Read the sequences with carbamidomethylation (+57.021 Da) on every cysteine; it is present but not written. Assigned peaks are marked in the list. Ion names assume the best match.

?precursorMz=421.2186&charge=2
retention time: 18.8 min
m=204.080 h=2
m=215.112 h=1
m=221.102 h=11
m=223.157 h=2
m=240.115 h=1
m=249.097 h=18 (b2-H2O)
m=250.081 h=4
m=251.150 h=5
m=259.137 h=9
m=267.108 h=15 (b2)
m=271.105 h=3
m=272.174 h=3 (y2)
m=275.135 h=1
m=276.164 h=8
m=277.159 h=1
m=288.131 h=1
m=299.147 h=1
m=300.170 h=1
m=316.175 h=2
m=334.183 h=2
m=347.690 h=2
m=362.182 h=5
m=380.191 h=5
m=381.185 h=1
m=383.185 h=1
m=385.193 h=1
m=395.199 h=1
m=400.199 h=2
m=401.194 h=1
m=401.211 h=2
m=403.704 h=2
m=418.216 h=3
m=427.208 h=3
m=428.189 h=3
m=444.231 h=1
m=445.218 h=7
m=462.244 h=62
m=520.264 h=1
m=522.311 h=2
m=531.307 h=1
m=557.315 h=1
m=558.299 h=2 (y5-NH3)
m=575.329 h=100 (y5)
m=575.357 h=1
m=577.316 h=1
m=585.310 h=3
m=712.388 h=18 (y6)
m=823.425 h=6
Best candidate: EHVFGPR, probability 0.70

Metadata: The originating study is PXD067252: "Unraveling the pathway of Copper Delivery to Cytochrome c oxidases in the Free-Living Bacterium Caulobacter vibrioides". Material from Caulobacter vibrioides NA1000 was analysed. Experimental condition: strain: NA1000; material: whole cells. The digestion used trypsin. MS/MS acquired on timsTOF Pro.